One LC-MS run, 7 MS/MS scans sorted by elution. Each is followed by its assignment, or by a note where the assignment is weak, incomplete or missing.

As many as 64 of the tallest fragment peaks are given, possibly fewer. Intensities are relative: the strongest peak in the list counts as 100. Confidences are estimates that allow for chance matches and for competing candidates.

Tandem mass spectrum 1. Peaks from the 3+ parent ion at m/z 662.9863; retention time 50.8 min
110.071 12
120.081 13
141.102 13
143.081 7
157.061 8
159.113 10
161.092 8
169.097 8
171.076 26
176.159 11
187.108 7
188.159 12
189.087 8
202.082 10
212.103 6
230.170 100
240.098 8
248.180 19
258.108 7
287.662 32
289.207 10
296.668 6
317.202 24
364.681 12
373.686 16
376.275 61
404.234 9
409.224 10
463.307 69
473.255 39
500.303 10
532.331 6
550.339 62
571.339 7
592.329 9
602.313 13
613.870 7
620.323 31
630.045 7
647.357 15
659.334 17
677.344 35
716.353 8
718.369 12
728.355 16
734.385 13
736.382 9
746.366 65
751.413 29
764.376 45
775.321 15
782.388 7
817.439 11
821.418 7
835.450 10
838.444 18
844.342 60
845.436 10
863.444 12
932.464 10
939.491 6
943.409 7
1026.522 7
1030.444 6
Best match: [+229.1629]-SSS[+79.9663]FGSVSTSSNSSK[+229.1629] 95%
Mods: a TMT 6/10/11-plex tag on the N-terminus, phosphorylation on S3 and a TMT 6/10/11-plex tag on K15
Elemental formula: C73[13C]8H134N19[15N]2O34P
Mass error: +1.1 ppm
Intensity explained: 65%
Cleavages seen: 10 of 14
Protein match: Sorting nexin-16 (SNX16, P57768)
Species: Homo sapiens
Order taken from the database: S3-G5, S6-V7, S11-N12
Explained peaks:
110.071 12 none
120.081 13 imm. F
141.102 13 none
143.081 7 none
157.061 8 none
159.113 10 internal-SV-CO
161.092 8 internal-ST-CO
169.097 8 internal-SV-H2O
171.076 26 internal-ST-H2O
176.159 11 none
187.108 7 internal-SV
188.159 12 none
189.087 8 internal-ST
202.082 10 internal-SN
212.103 6 none
230.170 100 tag ion
240.098 8 none
248.180 19 none
258.108 7 none
287.662 32 none
289.207 10 a1+
296.668 6 none
317.202 24 b1+
364.681 12 none
373.686 16 none
376.275 61 y1+
404.234 9 b2+
409.224 10 none
463.307 69 y2+
473.255 39 b3-H3PO4+
500.303 10 none
532.331 6 y3-H2O+
550.339 62 y3+
571.339 7 none
592.329 9 none
602.313 13 none
613.870 7 none
620.323 31 b4-H3PO4+
630.045 7 none
647.357 15 y4-NH3+
659.334 17 none
677.344 35 b5-H3PO4+
716.353 8 none
718.369 12 none
728.355 16 none
734.385 13 y5-NH3+
736.382 9 none
746.366 65 none
751.413 29 y5+
764.376 45 b6-H3PO4+
775.321 15 b5+
782.388 7 none
817.439 11 none
821.418 7 y6-NH3+
835.450 10 none
838.444 18 y6+
844.342 60 b6-H2O+
845.436 10 none
863.444 12 b7-H3PO4+
932.464 10 none
939.491 6 y7+
943.409 7 b7-H2O+
1026.522 7 y8+
1030.444 6 b8-H2O+

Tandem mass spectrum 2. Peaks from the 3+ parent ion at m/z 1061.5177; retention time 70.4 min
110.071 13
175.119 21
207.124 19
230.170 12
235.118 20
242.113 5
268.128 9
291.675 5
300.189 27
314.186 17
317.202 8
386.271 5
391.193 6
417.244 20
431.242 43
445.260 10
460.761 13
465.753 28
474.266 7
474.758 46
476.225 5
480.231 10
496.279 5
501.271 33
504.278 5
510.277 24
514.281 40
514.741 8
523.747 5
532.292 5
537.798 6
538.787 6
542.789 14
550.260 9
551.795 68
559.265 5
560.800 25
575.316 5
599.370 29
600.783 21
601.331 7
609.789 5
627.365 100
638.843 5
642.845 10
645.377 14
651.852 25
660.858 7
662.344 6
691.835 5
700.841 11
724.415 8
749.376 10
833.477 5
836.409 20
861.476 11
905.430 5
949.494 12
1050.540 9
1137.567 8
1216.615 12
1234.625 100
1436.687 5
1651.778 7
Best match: [+229.1629]-SQS[+79.9663]LPHSATVTLGGTSDPSTLSSSALSER 90%; or [+229.1629]-SQSLPHS[+79.9663]ATVTLGGTSDPSTLSSSALSER 10%
Localization is not certain.
Mods: a TMT 6/10/11-plex tag on the N-terminus and phosphorylation on S3
Elemental formula: C126[13C]4H218N36[15N]O53P
Mass error: -0.9 ppm
Intensity explained: 64%
Cleavages seen: 19 of 28
Protein match: TBC1 domain family member 22A (TBC1D22A, Q8WUA7)
Species: Homo sapiens
Order taken from the database: S3-H6, V10-L12, G13-T15, S16-D17, S27-E28
Explained peaks (best match):
110.071 13 imm. H
175.119 21 y1+
207.124 19 internal-PH-CO
230.170 12 tag ion
235.118 20 internal-PH
242.113 5 none
268.128 9 none
291.675 5 none
300.189 27 none
314.186 17 none
317.202 8 b1+
386.271 5 none
391.193 6 y3+
417.244 20 none
431.242 43 b6-H3PO4++
445.260 10 b2+
460.761 13 none
465.753 28 none
474.266 7 none
474.758 46 b7-H3PO4++
476.225 5 none
480.231 10 b6++
496.279 5 none
501.271 33 none
504.278 5 y4+
510.277 24 b8-H3PO4++
514.281 40 b3-H3PO4+
514.741 8 b7-H2O++
523.747 5 b7++
532.292 5 none
537.798 6 none
538.787 6 none
542.789 14 none
550.260 9 b8-H2O++
551.795 68 none
559.265 5 b8++
560.800 25 b9-H3PO4++
575.316 5 y5+
599.370 29 none
600.783 21 b9-H2O++
601.331 7 none
609.789 5 b9++
627.365 100 b4-H3PO4+
638.843 5 none
642.845 10 none
645.377 14 none
651.852 25 none
660.858 7 b11-H3PO4++
662.344 6 y6+
691.835 5 none
700.841 11 b11-H2O++
724.415 8 b5-H3PO4+
749.376 10 y7+
833.477 5 none
836.409 20 y8+
861.476 11 b6-H3PO4+
905.430 5 none
949.494 12 y9+
1050.540 9 y10+
1137.567 8 y11+
1216.615 12 y12-H2O+
1234.625 100 y12+
1436.687 5 y14+
1651.778 7 y17+

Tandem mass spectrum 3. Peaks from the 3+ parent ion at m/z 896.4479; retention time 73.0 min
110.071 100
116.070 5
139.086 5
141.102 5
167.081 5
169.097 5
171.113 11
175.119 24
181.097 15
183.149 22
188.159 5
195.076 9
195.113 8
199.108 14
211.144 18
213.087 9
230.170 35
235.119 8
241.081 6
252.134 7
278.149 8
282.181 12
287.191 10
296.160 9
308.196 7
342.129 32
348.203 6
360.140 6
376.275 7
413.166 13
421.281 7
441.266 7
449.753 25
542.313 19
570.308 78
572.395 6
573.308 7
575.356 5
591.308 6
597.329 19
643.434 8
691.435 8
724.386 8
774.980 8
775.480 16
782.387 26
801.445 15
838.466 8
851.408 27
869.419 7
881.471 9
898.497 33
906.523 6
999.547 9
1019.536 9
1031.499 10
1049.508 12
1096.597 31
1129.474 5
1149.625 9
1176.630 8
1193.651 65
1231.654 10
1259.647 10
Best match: [+229.1629]-GPGEPDSPT[+79.9663]PLHPPTPPILSTDR 70%; or [+229.1629]-GPGEPDS[+79.9663]PTPLHPPTPPILSTDR 25%
Localization is not certain.
Protein match: Histone-lysine N-methyltransferase 2A (KMT2A, Q03164)
Species: Homo sapiens
Explained peaks (best match):
110.071 100 imm. H
116.070 5 none
139.086 5 none
141.102 5 none
167.081 5 none
169.097 5 none
171.113 11 internal-PT-CO
175.119 24 y1+
181.097 15 internal-PT-H2O
183.149 22 internal-PL-CO
188.159 5 none
195.076 9 none
195.113 8 internal-PP
199.108 14 internal-PT
211.144 18 internal-PL
213.087 9 internal-PD
230.170 35 tag ion
235.119 8 internal-HP
241.081 6 none
252.134 7 none
278.149 8 none
282.181 12 none
287.191 10 b1+
296.160 9 y5++
308.196 7 internal-PPI
342.129 32 internal-EPD
348.203 6 internal-PLH
360.140 6 none
376.275 7 none
413.166 13 none
421.281 7 internal-PPIL
441.266 7 b3+
449.753 25 y8++
542.313 19 a4+
570.308 78 b4+
572.395 6 none
573.308 7 none
575.356 5 none
591.308 6 y5+
597.329 19 y11++
643.434 8 none
691.435 8 none
724.386 8 none
774.980 8 none
775.480 16 none
782.387 26 b6+
801.445 15 y7+
838.466 8 none
851.408 27 b7-H2O+
869.419 7 b7+
881.471 9 y8-NH3+
898.497 33 y8+
906.523 6 none
999.547 9 y9+
1019.536 9 none
1031.499 10 none
1049.508 12 b9-H3PO4+
1096.597 31 y10+
1129.474 5 b9-H2O+
1149.625 9 none
1176.630 8 y11-NH3+
1193.651 65 y11+
1231.654 10 none
1259.647 10 b11-H3PO4+

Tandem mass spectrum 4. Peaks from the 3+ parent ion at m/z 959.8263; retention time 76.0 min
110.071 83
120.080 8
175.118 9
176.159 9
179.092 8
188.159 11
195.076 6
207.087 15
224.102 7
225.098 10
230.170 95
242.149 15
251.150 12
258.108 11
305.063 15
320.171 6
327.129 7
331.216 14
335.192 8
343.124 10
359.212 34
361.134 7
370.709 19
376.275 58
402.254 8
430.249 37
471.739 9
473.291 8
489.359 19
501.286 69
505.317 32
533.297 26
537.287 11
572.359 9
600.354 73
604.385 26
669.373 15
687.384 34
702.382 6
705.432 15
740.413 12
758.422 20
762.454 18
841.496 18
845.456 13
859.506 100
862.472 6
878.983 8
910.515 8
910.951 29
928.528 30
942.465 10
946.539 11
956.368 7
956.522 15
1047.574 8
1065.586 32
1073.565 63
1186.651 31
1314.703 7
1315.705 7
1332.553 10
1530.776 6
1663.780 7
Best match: [+229.1629]-EAAVSASDILQESAIHS[+79.9663]PGTVEK[+229.1629] 99%
Mods: a TMT 6/10/11-plex tag on the N-terminus, phosphorylation on S17 and a TMT 6/10/11-plex tag on K23
Elemental formula: C115[13C]8H204N29[15N]2O45P
Mass error: -0.1 ppm
Intensity explained: 79%
Cleavages seen: 17 of 22
Protein match: Protein CUSTOS (CUSTOS, Q96C57)
Species: Homo sapiens
Order taken from the database: D8-I9, E12-S13, A14-S17
Explained peaks:
110.071 83 imm. H
120.080 8 none
175.118 9 none
176.159 9 none
179.092 8 none
188.159 11 none
195.076 6 none
207.087 15 none
224.102 7 none
225.098 10 none
230.170 95 tag ion
242.149 15 internal-LQ
251.150 12 internal-IH
258.108 11 internal-QE
305.063 15 internal-HS[+79.9663]
320.171 6 none
327.129 7 none
331.216 14 a1+
335.192 8 none
343.124 10 none
359.212 34 b1+
361.134 7 internal-SASD
370.709 19 none
376.275 58 y1+
402.254 8 a2+
430.249 37 b2+
471.739 9 none
473.291 8 a3+
489.359 19 none
501.286 69 b3+
505.317 32 y2+
533.297 26 y8-H3PO4++
537.287 11 none
572.359 9 a4+
600.354 73 b4+
604.385 26 y3+
669.373 15 b5-H2O+
687.384 34 b5+
702.382 6 none
705.432 15 y4+
740.413 12 b6-H2O+
758.422 20 b6+
762.454 18 y5+
841.496 18 y6-H2O+
845.456 13 b7+
859.506 100 y6+
862.472 6 none
878.983 8 none
910.515 8 y15-H3PO4++
910.951 29 none
928.528 30 y7-H3PO4+
942.465 10 b8-H2O+
946.539 11 none
956.368 7 none
956.522 15 none
1047.574 8 none
1065.586 32 y8-H3PO4+
1073.565 63 b9+
1186.651 31 b10+
1314.703 7 b11+
1315.705 7 b11+ 13C
1332.553 10 none
1530.776 6 b13+
1663.780 7 none

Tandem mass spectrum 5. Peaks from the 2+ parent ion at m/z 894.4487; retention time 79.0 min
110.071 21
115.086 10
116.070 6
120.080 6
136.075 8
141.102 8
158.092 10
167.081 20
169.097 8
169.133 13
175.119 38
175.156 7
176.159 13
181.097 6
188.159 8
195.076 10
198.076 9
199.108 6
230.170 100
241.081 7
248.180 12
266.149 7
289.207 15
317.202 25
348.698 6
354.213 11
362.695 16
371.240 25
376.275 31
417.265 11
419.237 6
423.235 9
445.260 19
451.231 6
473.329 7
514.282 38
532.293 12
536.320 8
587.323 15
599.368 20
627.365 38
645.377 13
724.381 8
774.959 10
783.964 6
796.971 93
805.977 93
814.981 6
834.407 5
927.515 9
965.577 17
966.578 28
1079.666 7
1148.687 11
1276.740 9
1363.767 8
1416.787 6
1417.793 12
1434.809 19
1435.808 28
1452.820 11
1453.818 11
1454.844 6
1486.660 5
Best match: [+229.1629]-SQSLPT[+79.9663]TLLS[+79.9663]PVR 45%; or [+229.1629]-SQSLPTT[+79.9663]LLS[+79.9663]PVR 25%; or [+229.1629]-SQSLPT[+79.9663]T[+79.9663]LLSPVR 15%; or [+229.1629]-SQS[+79.9663]LPTTLLS[+79.9663]PVR 10%
Localization is not certain.
Protein match: Protein ITPRID2 (ITPRID2, P28290)
Species: Homo sapiens
Explained peaks (best match):
110.071 21 none
115.086 10 none
116.070 6 none
120.080 6 none
136.075 8 none
141.102 8 none
158.092 10 y1-NH3+
167.081 20 none
169.097 8 none
169.133 13 none
175.119 38 y1+
175.156 7 none
176.159 13 none
181.097 6 none
188.159 8 none
195.076 10 none
198.076 9 none
199.108 6 none
230.170 100 tag ion
241.081 7 none
248.180 12 none
266.149 7 none
289.207 15 a1+
317.202 25 b1+
348.698 6 none
354.213 11 y3-NH3+
362.695 16 none
371.240 25 y3+
376.275 31 none
417.265 11 a2+
419.237 6 none
423.235 9 none
445.260 19 b2+
451.231 6 none
473.329 7 none
514.282 38 b3-H2O+
532.293 12 b3+
536.320 8 none
587.323 15 none
599.368 20 none
627.365 38 b4-H2O+
645.377 13 b4+
724.381 8 none
774.959 10 none
783.964 6 none
796.971 93 none
805.977 93 none
814.981 6 none
834.407 5 none
927.515 9 none
965.577 17 none
966.578 28 none
1079.666 7 none
1148.687 11 none
1276.740 9 none
1363.767 8 none
1416.787 6 none
1417.793 12 none
1434.809 19 none
1435.808 28 none
1452.820 11 none
1453.818 11 none
1454.844 6 none
1486.660 5 none

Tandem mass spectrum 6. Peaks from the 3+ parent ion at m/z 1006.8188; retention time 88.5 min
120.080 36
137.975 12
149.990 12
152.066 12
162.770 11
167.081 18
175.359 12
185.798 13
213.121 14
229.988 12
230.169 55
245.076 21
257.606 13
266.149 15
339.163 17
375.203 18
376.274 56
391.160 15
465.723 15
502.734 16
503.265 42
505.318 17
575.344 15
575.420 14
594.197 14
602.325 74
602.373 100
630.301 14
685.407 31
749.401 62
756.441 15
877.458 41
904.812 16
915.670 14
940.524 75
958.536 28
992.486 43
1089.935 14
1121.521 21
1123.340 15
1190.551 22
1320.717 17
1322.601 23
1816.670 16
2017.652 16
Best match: [+229.1629]-DASVFQDESNMSVLDIPSAT[+79.9663]PEK[+229.1629] 98%
Mods: a TMT 6/10/11-plex tag on the N-terminus, phosphorylation on T20 and a TMT 6/10/11-plex tag on K23
Elemental formula: C121[13C]8H207N28[15N]2O48PS
Mass error: -0.0 ppm
Intensity explained: 60%
Cleavages seen: 9 of 22
Protein match: Transcription initiation factor TFIID subunit 1 (TAF1, P21675)
Species: Homo sapiens
Order taken from the database: D1-S3, V4-F5, S9-N10, M11-T20
Explained peaks:
120.080 36 imm. F
137.975 12 none
149.990 12 none
152.066 12 none
162.770 11 none
167.081 18 none
175.359 12 none
185.798 13 none
213.121 14 none
229.988 12 none
230.169 55 tag ion
245.076 21 internal-DE
257.606 13 none
266.149 15 none
339.163 17 none
375.203 18 internal-VFQ
376.274 56 y1+
391.160 15 internal-FQD
465.723 15 none
502.734 16 none
503.265 42 b3+
505.318 17 y2+
575.344 15 none
575.420 14 none
594.197 14 none
602.325 74 none
602.373 100 y3+
630.301 14 none
685.407 31 y4-H3PO4+
749.401 62 b5+
756.441 15 y5-H3PO4+
877.458 41 b6+
904.812 16 none
915.670 14 none
940.524 75 y7-H3PO4+
958.536 28 none
992.486 43 b7+
1089.935 14 none
1121.521 21 b8+
1123.340 15 none
1190.551 22 b9-H2O+
1320.717 17 none
1322.601 23 b10+
1816.670 16 none
2017.652 16 none

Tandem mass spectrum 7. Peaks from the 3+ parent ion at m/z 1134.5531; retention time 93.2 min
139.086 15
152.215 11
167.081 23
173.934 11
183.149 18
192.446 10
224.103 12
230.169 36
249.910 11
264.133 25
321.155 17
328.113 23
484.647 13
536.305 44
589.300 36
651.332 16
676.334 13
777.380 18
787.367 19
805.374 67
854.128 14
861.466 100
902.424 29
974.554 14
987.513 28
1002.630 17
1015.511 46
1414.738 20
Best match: [+229.1629]-TEESEPLPSC[+57.0215]PGS[+79.9663]PPLPDDLLPLDC[+57.0215]K[+229.1629] 60%; or [+229.1629]-TEESEPLPS[+79.9663]C[+57.0215]PGSPPLPDDLLPLDC[+57.0215]K[+229.1629] 25%
Localization is not certain.
Protein match: STAGA complex 65 subunit gamma (SUPT7L, O94864)
Species: Homo sapiens
Explained peaks (best match):
139.086 15 none
152.215 11 none
167.081 23 none
173.934 11 none
183.149 18 none
192.446 10 none
224.103 12 none
230.169 36 tag ion
249.910 11 none
264.133 25 none
321.155 17 none
328.113 23 internal-PDD
484.647 13 none
536.305 44 y2+
589.300 36 b3+
651.332 16 y3+
676.334 13 b4+
777.380 18 a5+
787.367 19 b5-H2O+
805.374 67 b5+
854.128 14 none
861.466 100 y5+
902.424 29 b6+
974.554 14 y6+
987.513 28 a7+
1002.630 17 none
1015.511 46 b7+
1414.738 20 y10+

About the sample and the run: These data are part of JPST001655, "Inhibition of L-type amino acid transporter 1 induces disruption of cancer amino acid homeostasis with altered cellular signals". Species: Homo sapiens. Experimental condition: material: biliary tract cancer cells; strain: KKU-213; time: 30 min; extract: Fe(III)-IMAC phosphopeptide enrichment. The digestion used trypsin. Which instrument? Q Exactive.